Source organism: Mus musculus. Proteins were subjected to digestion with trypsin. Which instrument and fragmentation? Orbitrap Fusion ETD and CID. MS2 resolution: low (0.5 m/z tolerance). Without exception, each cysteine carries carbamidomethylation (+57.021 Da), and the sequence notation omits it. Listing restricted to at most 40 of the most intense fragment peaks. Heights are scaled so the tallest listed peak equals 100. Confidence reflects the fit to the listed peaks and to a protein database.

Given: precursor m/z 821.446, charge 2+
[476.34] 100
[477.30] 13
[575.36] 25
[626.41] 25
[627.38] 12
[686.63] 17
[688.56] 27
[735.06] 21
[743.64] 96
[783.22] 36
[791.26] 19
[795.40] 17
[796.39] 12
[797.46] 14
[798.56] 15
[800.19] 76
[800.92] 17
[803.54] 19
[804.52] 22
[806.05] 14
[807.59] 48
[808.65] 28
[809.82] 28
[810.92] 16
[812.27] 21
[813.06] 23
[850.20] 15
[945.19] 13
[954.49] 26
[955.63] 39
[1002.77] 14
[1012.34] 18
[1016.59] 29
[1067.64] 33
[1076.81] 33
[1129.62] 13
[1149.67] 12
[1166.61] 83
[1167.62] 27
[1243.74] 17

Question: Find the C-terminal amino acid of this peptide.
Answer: Residue: lysine (K).

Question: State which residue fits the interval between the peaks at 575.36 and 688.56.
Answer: The step is 113.20; leucine or isoleucine (L/I) has residue mass 113.08 and matches it.

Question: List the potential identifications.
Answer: (+43.01)-LNQNLNDVLVSLEK (prob. 85%)

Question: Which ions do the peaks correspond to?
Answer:
y4	476.34
y5	575.36
y6	688.56
y9	1016.59
y10	1129.62
y11	1243.74
y12^2	686.63
y13^2	743.64
b5	626.41
b8	954.49
b9	1067.64
b10	1166.61
b10-NH3	1149.67
y4 iso1	477.30
b5 iso1	627.38
b10 iso1	1167.62

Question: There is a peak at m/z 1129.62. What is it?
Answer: The signal at m/z 1129.62 corresponds to y10, namely the last 10 residues (LNDVLVSLEK), charge 1+.

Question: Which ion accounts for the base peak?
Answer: m/z 476.34 is labelled y4, which refers to the last 4 residues (SLEK), charge 1+.